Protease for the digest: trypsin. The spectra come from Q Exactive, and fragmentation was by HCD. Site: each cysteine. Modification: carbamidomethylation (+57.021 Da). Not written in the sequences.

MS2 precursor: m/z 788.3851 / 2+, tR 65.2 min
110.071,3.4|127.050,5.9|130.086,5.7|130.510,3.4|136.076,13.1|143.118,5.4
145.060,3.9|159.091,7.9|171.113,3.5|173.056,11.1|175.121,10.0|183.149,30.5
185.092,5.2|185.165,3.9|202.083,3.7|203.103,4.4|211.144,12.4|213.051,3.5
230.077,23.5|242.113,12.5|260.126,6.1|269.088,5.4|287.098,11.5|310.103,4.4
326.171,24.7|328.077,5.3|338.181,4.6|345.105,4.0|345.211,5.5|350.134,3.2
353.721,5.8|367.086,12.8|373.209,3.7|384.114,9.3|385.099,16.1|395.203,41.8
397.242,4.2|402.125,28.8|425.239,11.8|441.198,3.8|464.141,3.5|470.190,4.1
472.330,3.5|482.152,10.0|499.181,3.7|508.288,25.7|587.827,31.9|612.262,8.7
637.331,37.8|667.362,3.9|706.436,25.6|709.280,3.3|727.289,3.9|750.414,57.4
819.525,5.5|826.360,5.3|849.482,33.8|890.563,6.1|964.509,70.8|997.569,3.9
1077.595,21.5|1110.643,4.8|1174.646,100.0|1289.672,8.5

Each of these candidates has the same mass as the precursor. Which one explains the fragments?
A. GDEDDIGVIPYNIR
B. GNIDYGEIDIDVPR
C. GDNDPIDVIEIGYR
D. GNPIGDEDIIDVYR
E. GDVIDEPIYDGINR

C, namely GDNDPIDVIEIGYR.

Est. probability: 0.99
Fragment assignments: [(136.076, "Y immonium"), (143.118, "internal-IG-CO"), (145.060, "a2"), (171.113, "internal-IG"), (173.056, "b2"), (175.121, "y1"), (183.149, "internal-PI-CO"), (202.083, "internal-DN-CO"), (211.144, "internal-PI"), (230.077, "internal-DN"), (269.088, "b3-H2O"), (287.098, "b3"), (326.171, "internal-DPI"), (338.181, "y2"), (345.105, "internal-DND"), (384.114, "b4-H2O"), (385.099, "b4-NH3"), (395.203, "y3"), (402.125, "b4"), (425.239, "internal-PIDV"), (441.198, "internal-DPID"), (482.152, "b5-NH3"), (499.181, "b5"), (508.288, "y4"), (587.827, "y10++"), (612.262, "b6"), (637.331, "y5"), (667.362, "internal-PIDVIE"), (709.280, "b7-H2O"), (727.289, "b7"), (750.414, "y6"), (826.360, "b8"), (849.482, "y7"), (964.509, "y8"), (1077.595, "y9"), (1174.646, "y10"), (1289.672, "y11")]